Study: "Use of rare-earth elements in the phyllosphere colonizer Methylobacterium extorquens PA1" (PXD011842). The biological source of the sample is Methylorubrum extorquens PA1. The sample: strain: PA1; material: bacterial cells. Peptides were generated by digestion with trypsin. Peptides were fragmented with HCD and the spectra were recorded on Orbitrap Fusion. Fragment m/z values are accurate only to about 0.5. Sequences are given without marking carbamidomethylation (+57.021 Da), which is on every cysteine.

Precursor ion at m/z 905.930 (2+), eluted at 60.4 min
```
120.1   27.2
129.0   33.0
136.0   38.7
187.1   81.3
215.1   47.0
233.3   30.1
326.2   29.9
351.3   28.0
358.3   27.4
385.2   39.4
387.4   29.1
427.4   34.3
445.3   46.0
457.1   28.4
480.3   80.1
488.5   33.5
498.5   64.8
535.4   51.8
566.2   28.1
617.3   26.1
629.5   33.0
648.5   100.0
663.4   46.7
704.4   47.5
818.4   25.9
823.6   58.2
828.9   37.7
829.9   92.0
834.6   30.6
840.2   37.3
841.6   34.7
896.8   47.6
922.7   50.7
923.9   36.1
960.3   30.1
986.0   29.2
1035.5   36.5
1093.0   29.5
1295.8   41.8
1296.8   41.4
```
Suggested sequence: TIETAPYLVCACGAER
Probability: 0.90
PTMs: only the fixed ones; Matched intensity: 43%; Measured neutral mass: 1809.845 Da; Order not shown by the fragments: T1-I2, E3-T4, P6-Y7, A11-R16
Ion assignments:
663.4,y6
823.6,y7 +C
922.7,y8 +V
1035.5,y9 +L
1295.8,y11 +PY
648.5,y11++
215.1,b2 +TI
445.3,b4 +ET
358.3,y3-NH3
326.2,b3-H2O
427.4,b4-H2O
187.1,a2
896.8,parent-H2O++
136.0,immonium Y
1296.8,y11 isotope